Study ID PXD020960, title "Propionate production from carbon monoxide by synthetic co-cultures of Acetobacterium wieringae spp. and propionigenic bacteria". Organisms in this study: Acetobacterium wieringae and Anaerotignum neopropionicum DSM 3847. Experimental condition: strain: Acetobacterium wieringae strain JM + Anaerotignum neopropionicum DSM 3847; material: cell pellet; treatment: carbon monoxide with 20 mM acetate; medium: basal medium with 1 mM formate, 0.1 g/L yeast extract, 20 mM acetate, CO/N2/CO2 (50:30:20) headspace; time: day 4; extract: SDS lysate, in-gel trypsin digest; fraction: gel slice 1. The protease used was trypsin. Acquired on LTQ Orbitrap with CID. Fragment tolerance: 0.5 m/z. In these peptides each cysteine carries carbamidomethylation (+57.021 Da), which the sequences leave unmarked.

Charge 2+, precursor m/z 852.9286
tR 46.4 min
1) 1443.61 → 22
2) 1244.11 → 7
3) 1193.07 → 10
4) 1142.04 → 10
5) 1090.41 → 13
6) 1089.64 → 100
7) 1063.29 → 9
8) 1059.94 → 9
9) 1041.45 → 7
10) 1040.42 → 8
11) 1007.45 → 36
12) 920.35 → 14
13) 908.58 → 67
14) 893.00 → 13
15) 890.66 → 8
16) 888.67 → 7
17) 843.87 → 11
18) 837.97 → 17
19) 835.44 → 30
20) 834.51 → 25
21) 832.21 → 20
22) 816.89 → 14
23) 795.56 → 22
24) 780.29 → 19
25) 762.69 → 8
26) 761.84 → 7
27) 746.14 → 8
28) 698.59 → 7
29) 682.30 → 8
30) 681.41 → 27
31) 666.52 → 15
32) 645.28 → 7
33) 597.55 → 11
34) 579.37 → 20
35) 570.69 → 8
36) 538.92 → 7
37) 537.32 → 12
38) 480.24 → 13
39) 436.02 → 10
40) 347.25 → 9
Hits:
- GLDNLNAVLEEAGFSR, probability 0.90
Modifications: none | Monoisotopic mass: 1703.8479 Da | Precursor mass error: -3.1 ppm | Bond coverage: 6 of 15 | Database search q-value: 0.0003 | Protein: Putative reactive intermediate deaminase TdcF (tdcF, A0A1F2PGG1) | Protein's organism: Acetobacterium wieringae | Measured neutral mass: 1703.843 Da
Identified fragments:
537.32: y5
666.52: y6
681.41: b7-NH3
682.30: b7-NH3 isotope
698.59: b7
795.56: y7
843.87: precursor-H2O 2+
890.66: y8-H2O
908.58: y8
1007.45: y9
1443.61: b14